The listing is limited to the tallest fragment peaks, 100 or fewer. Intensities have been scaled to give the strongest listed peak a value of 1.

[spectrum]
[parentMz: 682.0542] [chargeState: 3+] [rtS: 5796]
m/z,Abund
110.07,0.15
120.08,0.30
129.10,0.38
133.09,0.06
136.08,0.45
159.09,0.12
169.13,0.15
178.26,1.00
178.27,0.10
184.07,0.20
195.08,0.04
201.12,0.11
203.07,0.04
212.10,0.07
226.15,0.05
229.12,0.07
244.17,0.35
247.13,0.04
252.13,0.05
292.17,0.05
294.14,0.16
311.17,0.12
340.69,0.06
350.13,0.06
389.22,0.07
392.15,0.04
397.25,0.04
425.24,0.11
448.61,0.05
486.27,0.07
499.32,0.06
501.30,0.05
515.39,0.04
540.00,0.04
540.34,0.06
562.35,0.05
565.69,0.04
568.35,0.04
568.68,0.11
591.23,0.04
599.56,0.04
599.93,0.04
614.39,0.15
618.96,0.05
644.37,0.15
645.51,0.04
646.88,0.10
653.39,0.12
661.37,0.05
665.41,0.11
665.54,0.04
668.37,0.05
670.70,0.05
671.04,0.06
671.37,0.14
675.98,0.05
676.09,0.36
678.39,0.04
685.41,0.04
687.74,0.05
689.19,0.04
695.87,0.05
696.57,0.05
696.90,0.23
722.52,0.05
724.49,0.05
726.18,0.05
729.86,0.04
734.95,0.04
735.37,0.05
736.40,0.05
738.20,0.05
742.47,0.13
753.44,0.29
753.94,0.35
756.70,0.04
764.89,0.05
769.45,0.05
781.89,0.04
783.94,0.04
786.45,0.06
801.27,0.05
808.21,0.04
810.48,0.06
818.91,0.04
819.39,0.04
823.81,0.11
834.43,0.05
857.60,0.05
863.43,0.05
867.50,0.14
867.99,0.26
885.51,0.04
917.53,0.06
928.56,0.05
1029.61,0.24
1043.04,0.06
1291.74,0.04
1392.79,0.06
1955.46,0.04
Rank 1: NPVDILTYVTWKLSGLPK
Estimated confidence: confident
Mods: none | Calculated monoisotopic mass: 2043.1405 Da | Explained intensity: 38% | Cleavages seen: 11 of 17 | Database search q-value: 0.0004 | Species: Homo sapiens | Observed mass: 2043.141 Da | Stretches of unproven order: N1-P2, D4-I5, Y8-V9, S14-L16, P17-K18
Fragment annotation: 129.10 [y1-H2O]; 136.08 [immonium Y]; 159.09 [immonium W]; 195.08 [b2-NH3]; 212.10 [b2]; 226.15 [y2-H2O]; 244.17 [y2]; 294.14 [b3-NH3]; 311.17 [b3]; 397.25 [y4-NH3]; 425.24 [int(PVDI)]; 501.30 [y5]; 614.39 [y6]; 696.90 [y12++]; 742.47 [y7]; 753.44 [y13++]; 753.94 [y13++ M+1]; 867.50 [y15++]; 867.99 [y15++ M+1]; 928.56 [y8]; 1029.61 [y9]; 1291.74 [y11]; 1392.79 [y12]

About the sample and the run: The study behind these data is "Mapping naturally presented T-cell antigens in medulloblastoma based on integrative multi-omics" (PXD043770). This one is from Homo sapiens. Sample details: material: brain tumor tissue; clinical group: medulloblastoma; extract: HLA class II immunoprecipitation (Tü39 and L243). Which protease was used? None; the peptides were measured undigested. The fragmentation method was HCD, and the measurements were made on Orbitrap Fusion Lumos.